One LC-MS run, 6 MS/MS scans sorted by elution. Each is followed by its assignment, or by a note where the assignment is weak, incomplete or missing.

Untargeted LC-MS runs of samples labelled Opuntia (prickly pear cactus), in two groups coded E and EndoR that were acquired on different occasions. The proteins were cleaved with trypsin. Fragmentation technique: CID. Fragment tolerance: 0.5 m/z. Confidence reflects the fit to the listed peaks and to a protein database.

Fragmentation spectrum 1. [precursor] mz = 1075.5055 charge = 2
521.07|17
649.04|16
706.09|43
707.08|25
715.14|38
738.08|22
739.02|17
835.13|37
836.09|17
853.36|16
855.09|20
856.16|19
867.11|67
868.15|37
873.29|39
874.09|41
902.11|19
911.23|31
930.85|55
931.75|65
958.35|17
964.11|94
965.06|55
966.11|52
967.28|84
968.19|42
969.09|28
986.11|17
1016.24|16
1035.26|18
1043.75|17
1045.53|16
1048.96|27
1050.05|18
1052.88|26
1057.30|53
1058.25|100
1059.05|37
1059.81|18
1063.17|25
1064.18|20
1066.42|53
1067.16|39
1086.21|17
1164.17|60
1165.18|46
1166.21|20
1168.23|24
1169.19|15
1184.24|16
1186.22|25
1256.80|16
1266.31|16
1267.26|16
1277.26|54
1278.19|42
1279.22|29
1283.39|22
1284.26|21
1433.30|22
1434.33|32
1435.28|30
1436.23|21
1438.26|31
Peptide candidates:
1. TDIN[Deamidated]GNTGVLTVEEGGASC[Carbamidomethyl]VR (0.80)
2. TDINGN[Deamidated]TGVLTVEEGGASC[Carbamidomethyl]VR (0.10)
Peaks accounted for (best match): 521.07 is y4+ | 649.04 is y6+ | 706.09 is y7+ | 707.08 is y7+ isotope | 835.13 is y8+ | 836.09 is y8+ isotope | 853.36 is y17++ | 855.09 is b9-H2O+ | 873.29 is b9+ | 958.35 is y19-H2O++ or a10+ | 964.11 is y9+ | 965.06 is y9+ isotope | 967.28 is y19++ | 986.11 is b10+ | 1063.17 is y10+ | 1064.18 is y10+ isotope | 1066.42 is p-H2O++ | 1164.17 is y11+ | 1165.18 is y11+ isotope | 1168.23 is b12-H2O+ | 1169.19 is b12-H2O+ isotope | 1186.22 is b12+ | 1277.26 is y12+ | 1278.19 is y12+ isotope | 1433.30 is y14+

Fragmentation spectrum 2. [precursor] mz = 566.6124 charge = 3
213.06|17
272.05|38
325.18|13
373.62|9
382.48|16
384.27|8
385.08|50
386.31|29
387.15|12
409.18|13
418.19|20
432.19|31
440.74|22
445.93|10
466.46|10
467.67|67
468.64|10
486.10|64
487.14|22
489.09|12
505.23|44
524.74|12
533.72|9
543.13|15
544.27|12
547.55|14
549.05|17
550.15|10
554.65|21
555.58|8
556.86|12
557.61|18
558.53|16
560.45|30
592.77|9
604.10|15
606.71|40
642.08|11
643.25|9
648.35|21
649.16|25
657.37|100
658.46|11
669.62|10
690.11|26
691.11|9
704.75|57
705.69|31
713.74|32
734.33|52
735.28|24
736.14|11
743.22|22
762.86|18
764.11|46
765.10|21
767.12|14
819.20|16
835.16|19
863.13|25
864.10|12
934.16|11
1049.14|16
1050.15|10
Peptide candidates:
1. IVEDFC[Carbamidomethyl]VADYTLPR (0.99)
Peaks accounted for: 213.06 is b2+ | 272.05 is y2+ | 325.18 is y5++ | 382.48 is y6++ or b6++ | 385.08 is y3+ | 418.19 is y7++ | 432.19 is b7++ | 467.67 is b8++ or y8++ | 486.10 is y4+ | 487.14 is y4+ isotope | 547.55 is y9++ | 560.45 is p-H2O+++ | 604.10 is b5+ | 606.71 is b10++ | 649.16 is y5+ | 657.37 is b11++ | 704.75 is b12-H2O++ | 713.74 is b12++ | 734.33 is y12-H2O++ | 743.22 is y12++ | 764.11 is b6+ | 765.10 is b6+ isotope | 835.16 is y7+ | 863.13 is b7+ | 864.10 is b7+ isotope | 934.16 is b8+

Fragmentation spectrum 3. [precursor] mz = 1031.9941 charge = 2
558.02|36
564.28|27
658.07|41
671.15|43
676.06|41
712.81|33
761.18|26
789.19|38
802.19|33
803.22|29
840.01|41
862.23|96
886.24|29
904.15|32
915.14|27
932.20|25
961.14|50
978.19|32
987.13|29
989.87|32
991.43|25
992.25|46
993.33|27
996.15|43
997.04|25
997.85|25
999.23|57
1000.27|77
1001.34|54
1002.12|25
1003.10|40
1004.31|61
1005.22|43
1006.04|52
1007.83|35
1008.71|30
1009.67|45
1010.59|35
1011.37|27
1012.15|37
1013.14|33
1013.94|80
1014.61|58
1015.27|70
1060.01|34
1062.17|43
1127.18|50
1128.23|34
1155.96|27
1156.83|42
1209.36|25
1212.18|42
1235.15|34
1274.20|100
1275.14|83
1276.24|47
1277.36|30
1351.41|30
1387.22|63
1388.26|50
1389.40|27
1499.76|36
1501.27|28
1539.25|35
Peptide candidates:
1. EAAYQIIN[Deamidated]DELMLDGNPR (0.55)
Peaks accounted for: 558.02 is y5+ | 658.07 is b6-H2O+ | 671.15 is y6+ | 676.06 is b6+ | 761.18 is a7+ | 789.19 is b7+ | 802.19 is y7+ | 886.24 is b8-H2O+ | 904.15 is b8+ | 915.14 is y8+ | 932.20 is y16++ | 1274.20 is y11+ | 1275.14 is y11+ isotope | 1387.22 is y12+ | 1388.26 is y12+ isotope

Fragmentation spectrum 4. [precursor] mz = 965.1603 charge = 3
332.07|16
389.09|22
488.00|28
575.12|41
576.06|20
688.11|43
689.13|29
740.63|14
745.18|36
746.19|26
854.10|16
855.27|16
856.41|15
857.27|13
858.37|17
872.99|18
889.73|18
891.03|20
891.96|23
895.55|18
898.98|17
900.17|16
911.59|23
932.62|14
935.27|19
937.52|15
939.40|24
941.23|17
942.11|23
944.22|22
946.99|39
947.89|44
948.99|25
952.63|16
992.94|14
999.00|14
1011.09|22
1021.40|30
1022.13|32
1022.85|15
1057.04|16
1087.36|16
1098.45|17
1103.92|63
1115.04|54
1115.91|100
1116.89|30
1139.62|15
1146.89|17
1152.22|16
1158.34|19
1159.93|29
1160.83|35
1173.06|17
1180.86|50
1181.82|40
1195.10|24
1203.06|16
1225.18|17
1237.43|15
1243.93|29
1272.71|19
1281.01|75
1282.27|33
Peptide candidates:
1. FAEALMGMGYELVSGGTENHLVLVNLK isolated at M+1 (0.90)
Peaks accounted for: 858.37 is b17++ | 911.59 is y17++ | 992.94 is y18++ | 1021.40 is y19++ | 1087.36 is y20++ | 1115.91 is y21++ | 1180.86 is y22++

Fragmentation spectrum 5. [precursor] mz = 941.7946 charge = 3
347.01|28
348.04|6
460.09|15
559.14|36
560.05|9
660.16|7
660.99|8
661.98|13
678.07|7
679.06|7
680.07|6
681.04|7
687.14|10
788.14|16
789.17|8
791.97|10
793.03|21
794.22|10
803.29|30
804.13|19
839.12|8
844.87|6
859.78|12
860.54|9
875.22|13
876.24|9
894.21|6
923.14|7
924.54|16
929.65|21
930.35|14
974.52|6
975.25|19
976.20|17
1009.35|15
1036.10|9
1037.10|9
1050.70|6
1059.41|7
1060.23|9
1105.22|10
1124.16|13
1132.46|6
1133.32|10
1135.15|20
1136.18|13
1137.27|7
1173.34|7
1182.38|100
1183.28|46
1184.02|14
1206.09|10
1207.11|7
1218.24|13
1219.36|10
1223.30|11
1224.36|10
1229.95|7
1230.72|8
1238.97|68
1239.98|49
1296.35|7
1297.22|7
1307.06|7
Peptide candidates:
1. TDAEGGFGSDVVATANILETSTQVIDGR (0.90)
Peaks accounted for: 347.01 is y3+ | 460.09 is y4+ | 559.14 is y5+ | 560.05 is y5+ isotope | 660.16 is b7-H2O+ | 678.07 is b7+ | 687.14 is y6+ | 788.14 is y7+ | 789.17 is y7+ isotope | 803.29 is b17++ | 844.87 is y16++ | 859.78 is b18++ | 875.22 is y8+ | 876.24 is y8+ isotope | 894.21 is y17++ | 924.54 is b19++ | 975.25 is b20++ | 1009.35 is b21-H2O++ | 1036.10 is b11+ | 1105.22 is y10+ | 1133.32 is b23++ | 1135.15 is b12+ | 1136.18 is b12+ isotope | 1173.34 is b24-H2O++ | 1182.38 is b24++ | 1218.24 is y11+ | 1219.36 is y11+ isotope | 1229.95 is b25-H2O++ | 1238.97 is b25++ | 1296.35 is b26++

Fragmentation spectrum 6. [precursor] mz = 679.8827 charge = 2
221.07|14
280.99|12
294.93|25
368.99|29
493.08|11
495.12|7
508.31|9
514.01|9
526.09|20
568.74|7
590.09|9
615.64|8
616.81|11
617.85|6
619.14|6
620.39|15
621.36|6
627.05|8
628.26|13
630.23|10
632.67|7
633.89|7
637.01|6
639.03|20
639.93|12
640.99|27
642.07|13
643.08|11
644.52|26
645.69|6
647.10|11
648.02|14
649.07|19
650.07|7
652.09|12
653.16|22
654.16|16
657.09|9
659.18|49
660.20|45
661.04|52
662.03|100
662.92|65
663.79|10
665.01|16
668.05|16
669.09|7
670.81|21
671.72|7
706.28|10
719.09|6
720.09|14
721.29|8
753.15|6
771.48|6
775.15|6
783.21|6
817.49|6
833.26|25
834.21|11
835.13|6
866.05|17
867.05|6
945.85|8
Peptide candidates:
1. IDPSILGGLVVEF (0.35)
Peaks accounted for: 294.93 is y2+ | 493.08 is y4+ | 526.09 is b5+ | 639.03 is b6+ | 670.81 is p-H2O++ | 720.09 is y7+ | 721.29 is y7+ isotope | 753.15 is b8+ | 833.26 is y8+ | 834.21 is y8+ isotope | 866.05 is b9+ | 867.05 is b9+ isotope